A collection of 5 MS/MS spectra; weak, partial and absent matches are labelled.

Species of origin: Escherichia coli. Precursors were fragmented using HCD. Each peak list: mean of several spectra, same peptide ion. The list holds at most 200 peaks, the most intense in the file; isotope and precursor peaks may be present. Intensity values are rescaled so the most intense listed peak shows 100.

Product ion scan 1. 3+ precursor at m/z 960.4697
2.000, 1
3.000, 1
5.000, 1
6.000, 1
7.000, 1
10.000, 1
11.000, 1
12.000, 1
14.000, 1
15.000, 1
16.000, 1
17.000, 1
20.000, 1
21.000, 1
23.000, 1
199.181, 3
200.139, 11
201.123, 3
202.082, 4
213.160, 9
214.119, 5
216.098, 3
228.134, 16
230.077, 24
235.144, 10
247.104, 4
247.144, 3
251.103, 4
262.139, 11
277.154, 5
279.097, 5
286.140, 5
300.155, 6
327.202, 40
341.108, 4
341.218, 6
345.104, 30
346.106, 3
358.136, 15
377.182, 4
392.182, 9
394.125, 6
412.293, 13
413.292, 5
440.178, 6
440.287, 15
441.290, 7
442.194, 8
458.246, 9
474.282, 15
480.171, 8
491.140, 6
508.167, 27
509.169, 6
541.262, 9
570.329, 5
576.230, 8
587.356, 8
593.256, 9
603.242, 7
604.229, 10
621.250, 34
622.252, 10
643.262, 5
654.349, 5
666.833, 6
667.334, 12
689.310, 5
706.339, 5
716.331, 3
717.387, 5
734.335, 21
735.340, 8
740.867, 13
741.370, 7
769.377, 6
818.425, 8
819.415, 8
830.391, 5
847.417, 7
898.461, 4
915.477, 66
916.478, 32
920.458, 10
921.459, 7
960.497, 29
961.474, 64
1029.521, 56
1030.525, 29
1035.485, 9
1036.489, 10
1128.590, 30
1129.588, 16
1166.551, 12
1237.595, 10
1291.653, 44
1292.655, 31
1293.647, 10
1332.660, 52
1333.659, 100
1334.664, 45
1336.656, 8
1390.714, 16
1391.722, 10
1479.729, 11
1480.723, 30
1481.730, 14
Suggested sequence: NDDYLILDAVN[+0.9840]NQVYVNPTNEVIDK, 55% / NDDYLILDAVNN[+0.9840]QVYVNPTNEVIDK, 40%
Localization is not certain.
Taxon: Escherichia coli
Peak annotations, assuming the first: 262.139 y2, 818.425 y7, 915.477 y8, 458.246 y8(2+), 1029.521 y9, 1128.590 y10, 1291.653 y11, 1390.714 y12, 230.077 b2, 345.104 b3, 508.167 b4, 621.250 b5, 734.335 b6, 847.417 b7, 491.140 b4-17, 603.242 b5-18, 604.229 b5-17, 716.331 b6-18, 830.391 b7-17, 202.082 a2, 480.171 a4, 593.256 a5, 706.339 a6, 819.415 a7, 200.139 internal-QV-28, 213.160 internal-VI, 214.119 internal-VN, 216.098 internal-TN, 228.134 internal-QV, 251.103 internal-DY-28, 277.154 internal-YL, 279.097 internal-DY, 286.140 internal-DAV, 300.155 internal-LDA, 358.136 internal-N[+0.9840]NQ, 377.182 internal-YVN, 392.182 internal-DYL, 394.125 internal-DDY, 442.194 internal-PTNE, 541.262 internal-PTNEV, 654.349 internal-PTNEVI, 346.106 b3 isotope, 509.169 b4 isotope, 622.252 b5 isotope, 735.340 b6 isotope, 916.478 y8 isotope, 1030.525 y9 isotope, 1129.588 y10 isotope, 1292.655 y11 isotope, 1293.647 y11 2nd isotope, 1391.722 y12 isotope

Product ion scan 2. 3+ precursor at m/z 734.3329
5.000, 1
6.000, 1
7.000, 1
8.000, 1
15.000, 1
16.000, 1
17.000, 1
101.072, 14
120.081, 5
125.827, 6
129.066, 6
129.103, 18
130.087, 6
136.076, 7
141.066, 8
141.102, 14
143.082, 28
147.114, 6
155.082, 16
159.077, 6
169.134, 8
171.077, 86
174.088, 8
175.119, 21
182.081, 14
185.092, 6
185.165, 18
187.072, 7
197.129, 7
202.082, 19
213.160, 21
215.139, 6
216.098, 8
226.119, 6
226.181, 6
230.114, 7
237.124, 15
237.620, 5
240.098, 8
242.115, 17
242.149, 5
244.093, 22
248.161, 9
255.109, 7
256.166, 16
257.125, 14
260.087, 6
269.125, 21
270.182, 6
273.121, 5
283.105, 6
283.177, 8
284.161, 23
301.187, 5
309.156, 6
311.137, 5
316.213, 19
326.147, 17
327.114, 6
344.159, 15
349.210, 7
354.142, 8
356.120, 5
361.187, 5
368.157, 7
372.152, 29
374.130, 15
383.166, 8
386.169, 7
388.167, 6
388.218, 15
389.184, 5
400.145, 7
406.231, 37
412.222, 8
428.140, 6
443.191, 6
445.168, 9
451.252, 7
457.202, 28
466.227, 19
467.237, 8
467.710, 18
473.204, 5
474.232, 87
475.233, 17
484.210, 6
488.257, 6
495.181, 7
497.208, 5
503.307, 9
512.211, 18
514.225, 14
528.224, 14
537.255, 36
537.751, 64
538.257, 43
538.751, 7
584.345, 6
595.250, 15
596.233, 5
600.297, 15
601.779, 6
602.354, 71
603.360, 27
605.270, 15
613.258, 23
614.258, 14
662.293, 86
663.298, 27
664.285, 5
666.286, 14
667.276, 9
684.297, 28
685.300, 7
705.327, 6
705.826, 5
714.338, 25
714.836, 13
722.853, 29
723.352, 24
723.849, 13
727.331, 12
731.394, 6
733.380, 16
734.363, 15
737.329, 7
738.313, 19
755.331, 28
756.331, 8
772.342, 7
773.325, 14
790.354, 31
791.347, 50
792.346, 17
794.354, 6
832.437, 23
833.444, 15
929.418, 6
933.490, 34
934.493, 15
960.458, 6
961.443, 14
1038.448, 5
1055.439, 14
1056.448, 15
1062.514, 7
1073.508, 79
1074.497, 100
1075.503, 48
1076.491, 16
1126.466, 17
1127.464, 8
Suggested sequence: NSGDAPAAAPGN[+0.9840]N[+0.9840]ETTEPVGTTK, 99%
Taxon: Escherichia coli
Peak annotations: 147.114 y1, 248.161 y2, 349.210 y3, 406.231 y4, 602.354 y6, 731.394 y7, 832.437 y8, 933.490 y9, 202.082 b2, 374.130 b4, 445.168 b5, 613.258 b7, 684.297 b8, 755.331 b9, 129.103 y1-18, 130.087 y1-17, 388.218 y4-18, 584.345 y6-18, 356.120 b4-18, 428.140 b5-17, 595.250 b7-18, 596.233 b7-17, 666.286 b8-18, 667.276 b8-17, 737.329 b9-18, 738.313 b9-17, 174.088 a2, 727.331 a9, 226.119 internal-APG, 244.093 internal-GDA, 260.087 internal-SGD, 603.360 y6 isotope, 614.258 b7 isotope, 685.300 b8 isotope, 756.331 b9 isotope, 833.444 y8 isotope, 934.493 y9 isotope

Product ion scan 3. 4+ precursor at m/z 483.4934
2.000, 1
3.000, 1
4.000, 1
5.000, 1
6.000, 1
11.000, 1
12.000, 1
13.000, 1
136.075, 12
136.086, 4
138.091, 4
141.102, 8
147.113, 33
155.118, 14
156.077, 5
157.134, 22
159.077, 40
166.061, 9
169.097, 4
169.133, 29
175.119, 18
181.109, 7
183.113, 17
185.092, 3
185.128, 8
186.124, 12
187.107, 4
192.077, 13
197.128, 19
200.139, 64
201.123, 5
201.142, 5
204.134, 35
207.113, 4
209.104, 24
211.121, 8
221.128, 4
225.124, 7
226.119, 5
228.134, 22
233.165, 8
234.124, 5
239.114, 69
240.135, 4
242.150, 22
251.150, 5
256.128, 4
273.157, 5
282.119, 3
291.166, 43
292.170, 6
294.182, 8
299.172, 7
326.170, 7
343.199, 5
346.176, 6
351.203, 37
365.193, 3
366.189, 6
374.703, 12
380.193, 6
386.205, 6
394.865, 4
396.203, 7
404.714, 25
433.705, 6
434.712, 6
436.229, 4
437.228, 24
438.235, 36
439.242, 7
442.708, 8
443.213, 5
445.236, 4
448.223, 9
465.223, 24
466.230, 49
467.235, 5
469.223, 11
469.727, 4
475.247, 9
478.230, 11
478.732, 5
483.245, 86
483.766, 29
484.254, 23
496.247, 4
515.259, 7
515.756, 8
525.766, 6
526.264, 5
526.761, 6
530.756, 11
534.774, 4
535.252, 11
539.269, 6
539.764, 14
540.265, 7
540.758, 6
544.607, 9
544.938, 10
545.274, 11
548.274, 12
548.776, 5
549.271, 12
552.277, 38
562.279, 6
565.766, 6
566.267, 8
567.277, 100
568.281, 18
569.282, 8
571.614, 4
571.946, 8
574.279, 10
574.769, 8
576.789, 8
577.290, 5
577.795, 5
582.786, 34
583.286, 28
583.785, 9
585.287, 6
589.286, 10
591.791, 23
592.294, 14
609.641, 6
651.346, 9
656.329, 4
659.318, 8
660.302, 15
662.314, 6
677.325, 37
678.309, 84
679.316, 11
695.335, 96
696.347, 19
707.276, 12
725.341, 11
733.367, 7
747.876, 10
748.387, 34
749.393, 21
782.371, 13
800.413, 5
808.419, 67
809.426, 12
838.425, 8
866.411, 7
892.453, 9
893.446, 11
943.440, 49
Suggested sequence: N[+0.9840]LAHGGHLTHGSPVNFSGK, 99%
Taxon: Escherichia coli
Peak annotations: 147.113 y1, 204.134 y2, 291.166 y3, 438.235 y4, 552.277 y5, 651.346 y6, 374.703 y7(2+), 892.453 y9, 515.259 y10(2+), 747.876 y15(2+), 544.607 y16(3+), 186.124 y2-18, 187.107 y2-17, 273.157 y3-18, 535.252 y5-17, 539.764 b11-18(2+), 201.123 a2, 282.119 internal-HGS, 365.193 internal-GGHL, 448.223 internal-VNFS, 545.274 internal-PVNFS, 292.170 y3 isotope, 439.242 y4 isotope, 515.756 y10(2+) isotope, 540.265 b11-18(2+) isotope, 540.758 b11-18(2+) 2nd isotope, 544.938 y16(3+) isotope

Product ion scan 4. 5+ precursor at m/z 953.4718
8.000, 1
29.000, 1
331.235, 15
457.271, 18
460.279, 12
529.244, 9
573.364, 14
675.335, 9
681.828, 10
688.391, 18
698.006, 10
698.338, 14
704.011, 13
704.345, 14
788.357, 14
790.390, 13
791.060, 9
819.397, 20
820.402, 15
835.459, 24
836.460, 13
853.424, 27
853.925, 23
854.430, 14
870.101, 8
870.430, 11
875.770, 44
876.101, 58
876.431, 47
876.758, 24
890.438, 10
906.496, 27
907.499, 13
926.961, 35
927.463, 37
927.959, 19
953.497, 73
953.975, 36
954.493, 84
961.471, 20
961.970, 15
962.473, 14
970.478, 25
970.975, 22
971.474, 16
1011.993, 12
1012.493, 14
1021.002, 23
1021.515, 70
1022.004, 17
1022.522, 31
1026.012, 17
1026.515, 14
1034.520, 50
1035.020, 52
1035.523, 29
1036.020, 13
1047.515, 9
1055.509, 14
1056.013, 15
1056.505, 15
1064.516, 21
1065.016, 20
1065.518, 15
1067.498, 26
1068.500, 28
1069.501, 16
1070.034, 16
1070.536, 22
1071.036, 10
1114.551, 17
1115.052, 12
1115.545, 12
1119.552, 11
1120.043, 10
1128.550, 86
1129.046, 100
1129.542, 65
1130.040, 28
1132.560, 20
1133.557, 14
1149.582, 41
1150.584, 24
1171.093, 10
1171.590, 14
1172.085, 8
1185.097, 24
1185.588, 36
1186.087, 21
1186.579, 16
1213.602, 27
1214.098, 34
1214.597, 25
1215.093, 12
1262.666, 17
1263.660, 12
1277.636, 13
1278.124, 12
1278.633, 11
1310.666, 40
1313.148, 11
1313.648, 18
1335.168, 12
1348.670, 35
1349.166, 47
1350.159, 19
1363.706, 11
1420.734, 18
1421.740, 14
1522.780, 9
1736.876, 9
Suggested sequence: MVEERDFDAIRPVFFSTSQLGQAAPSFGGTTGTLQDAFDLEALK, 99%
Taxon: Escherichia coli
Peak annotations: 331.235 y3, 460.279 y4, 573.364 y5, 688.391 y6, 835.459 y7, 906.496 y8, 1021.515 y9, 1149.582 y10, 1262.666 y11, 1363.706 y12, 1420.734 y13, 1736.876 y17, 1034.520 y20(2+), 1070.034 y21(2+), 681.828 b11(2+), 853.424 b14(2+), 926.961 b15(2+), 970.478 b16(2+), 1021.002 b17(2+), 1064.516 b18(2+), 1128.550 b19(2+), 1185.097 b20(2+), 790.390 b20(3+), 1213.602 b21(2+), 1277.636 b22(2+), 1313.148 b23(2+), 875.770 b23(3+), 1348.670 b24(2+), 1132.560 y10-17, 1026.012 y20-17(2+), 961.471 b16-18(2+), 1011.993 b17-18(2+), 1055.509 b18-18(2+), 1119.552 b19-18(2+), 836.460 y7 isotope, 853.925 b14(2+) isotope, 854.430 b14(2+) 2nd isotope, 876.101 b23(3+) isotope, 876.431 b23(3+) 2nd isotope, 876.758 b23(3+) 3rd isotope, 907.499 y8 isotope, 927.463 b15(2+) isotope, 927.959 b15(2+) 2nd isotope, 961.970 b16-18(2+) isotope, 962.473 b16-18(2+) 2nd isotope, 970.975 b16(2+) isotope, 971.474 b16(2+) 2nd isotope, 1012.493 b17-18(2+) isotope, 1022.522 y9 isotope, 1026.515 y20-17(2+) isotope, 1035.020 y20(2+) isotope, 1035.523 y20(2+) 2nd isotope, 1036.020 y20(2+) 3rd isotope, 1056.013 b18-18(2+) isotope, 1056.505 b18-18(2+) 2nd isotope, 1065.016 b18(2+) isotope, 1065.518 b18(2+) 2nd isotope, 1070.536 y21(2+) isotope, 1071.036 y21(2+) 2nd isotope, 1120.043 b19-18(2+) isotope, 1129.046 b19(2+) isotope, 1129.542 b19(2+) 2nd isotope, 1130.040 b19(2+) 3rd isotope, 1133.557 y10-17 isotope, 1150.584 y10 isotope, 1185.588 b20(2+) isotope, 1186.087 b20(2+) 2nd isotope, 1186.579 b20(2+) 3rd isotope, 1214.098 b21(2+) isotope, 1214.597 b21(2+) 2nd isotope, 1215.093 b21(2+) 3rd isotope, 1263.660 y11 isotope, 1278.124 b22(2+) isotope, 1278.633 b22(2+) 2nd isotope, 1313.648 b23(2+) isotope, 1349.166 b24(2+) isotope, 1421.740 y13 isotope

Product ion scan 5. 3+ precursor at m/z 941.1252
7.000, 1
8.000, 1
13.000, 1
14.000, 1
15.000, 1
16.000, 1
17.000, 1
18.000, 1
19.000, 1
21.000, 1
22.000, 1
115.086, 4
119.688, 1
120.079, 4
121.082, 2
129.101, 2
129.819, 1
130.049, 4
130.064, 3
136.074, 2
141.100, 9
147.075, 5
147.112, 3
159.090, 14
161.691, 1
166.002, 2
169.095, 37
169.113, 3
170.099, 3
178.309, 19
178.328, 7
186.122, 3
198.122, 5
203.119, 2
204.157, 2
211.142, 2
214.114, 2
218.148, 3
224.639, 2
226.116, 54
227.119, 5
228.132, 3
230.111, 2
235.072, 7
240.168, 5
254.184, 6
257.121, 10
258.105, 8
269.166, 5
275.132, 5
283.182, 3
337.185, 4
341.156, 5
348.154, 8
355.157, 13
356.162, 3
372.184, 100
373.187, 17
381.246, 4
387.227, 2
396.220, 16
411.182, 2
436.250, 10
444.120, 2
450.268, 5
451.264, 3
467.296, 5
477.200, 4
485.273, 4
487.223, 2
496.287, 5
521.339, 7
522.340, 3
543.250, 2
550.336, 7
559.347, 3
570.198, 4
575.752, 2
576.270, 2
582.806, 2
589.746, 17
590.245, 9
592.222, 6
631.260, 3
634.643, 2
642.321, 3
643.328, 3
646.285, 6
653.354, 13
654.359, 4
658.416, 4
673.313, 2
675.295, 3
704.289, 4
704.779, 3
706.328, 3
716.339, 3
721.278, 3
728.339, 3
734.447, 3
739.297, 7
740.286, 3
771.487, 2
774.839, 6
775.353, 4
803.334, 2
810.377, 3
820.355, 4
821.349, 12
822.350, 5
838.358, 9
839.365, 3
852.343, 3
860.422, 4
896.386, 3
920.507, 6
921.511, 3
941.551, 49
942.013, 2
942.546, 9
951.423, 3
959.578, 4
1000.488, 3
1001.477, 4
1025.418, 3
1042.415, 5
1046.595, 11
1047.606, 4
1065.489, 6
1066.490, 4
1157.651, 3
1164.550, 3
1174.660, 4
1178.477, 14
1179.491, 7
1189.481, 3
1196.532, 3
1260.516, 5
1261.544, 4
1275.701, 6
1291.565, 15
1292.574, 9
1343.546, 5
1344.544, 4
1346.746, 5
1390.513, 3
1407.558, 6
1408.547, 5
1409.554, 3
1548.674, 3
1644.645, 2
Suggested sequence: M[+15.9949]SLEDFVGM[+15.9949]FAM[+15.9949]PALNVPAVPAIPQQ, 99%
Taxon: Escherichia coli
Peak annotations: 147.075 y1, 275.132 y2, 372.184 y3, 485.273 y4, 653.354 y6, 920.507 y9, 235.072 b2, 348.154 b3, 477.200 b4, 592.222 b5, 739.297 b6, 838.358 b7, 1042.415 b9, 1189.481 b10, 1260.516 b11, 1407.558 b12, 130.049 y1-17, 257.121 y2-18, 258.105 y2-17, 355.157 y3-17, 675.295 b6-64, 721.278 b6-18, 820.355 b7-18, 1196.532 b11-64, 1343.546 b12-64, 381.246 internal-VPAI, 396.220 internal-PALN, 436.250 internal-PAVPA, 120.079 immonium F, 356.162 y3-17 isotope, 373.187 y3 isotope, 654.359 y6 isotope, 839.365 b7 isotope, 921.511 y9 isotope, 1344.544 b12-64 isotope, 1408.547 b12 isotope, 1409.554 b12 2nd isotope